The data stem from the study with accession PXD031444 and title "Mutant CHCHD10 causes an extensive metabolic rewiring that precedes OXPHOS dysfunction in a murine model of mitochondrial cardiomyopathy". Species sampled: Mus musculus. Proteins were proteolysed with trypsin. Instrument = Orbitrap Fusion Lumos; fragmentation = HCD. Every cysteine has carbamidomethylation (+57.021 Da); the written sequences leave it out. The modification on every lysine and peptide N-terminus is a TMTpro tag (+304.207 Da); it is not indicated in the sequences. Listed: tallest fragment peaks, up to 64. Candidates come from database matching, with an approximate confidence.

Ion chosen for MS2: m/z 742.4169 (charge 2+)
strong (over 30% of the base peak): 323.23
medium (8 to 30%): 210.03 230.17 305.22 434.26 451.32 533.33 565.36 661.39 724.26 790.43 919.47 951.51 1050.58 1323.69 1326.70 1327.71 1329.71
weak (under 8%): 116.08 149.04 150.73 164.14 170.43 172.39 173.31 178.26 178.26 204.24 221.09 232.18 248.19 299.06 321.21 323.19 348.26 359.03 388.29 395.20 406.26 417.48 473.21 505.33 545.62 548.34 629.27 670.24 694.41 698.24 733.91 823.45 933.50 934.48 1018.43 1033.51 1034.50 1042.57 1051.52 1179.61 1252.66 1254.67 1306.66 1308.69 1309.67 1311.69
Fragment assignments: [(451.32, "y1"), (565.36, "y2"), (694.41, "y3"), (823.45, "y4"), (951.51, "y5"), (1050.58, "y6"), (434.26, "b1"), (533.33, "b2"), (661.39, "b3"), (790.43, "b4"), (919.47, "b5"), (1033.51, "b6"), (548.34, "y2-NH3"), (933.50, "y5-H2O"), (934.48, "y5-NH3"), (406.26, "a1"), (505.33, "a2"), (733.91, "precursor-NH3²⁺"), (305.22, "cleaved tag")]
Top hit: EVQEENK (confidence 0.99)
Mods: only the fixed ones
Calculated monoisotopic mass: 1482.8175 Da
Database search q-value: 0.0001
Precursor neutral mass: 1482.819 Da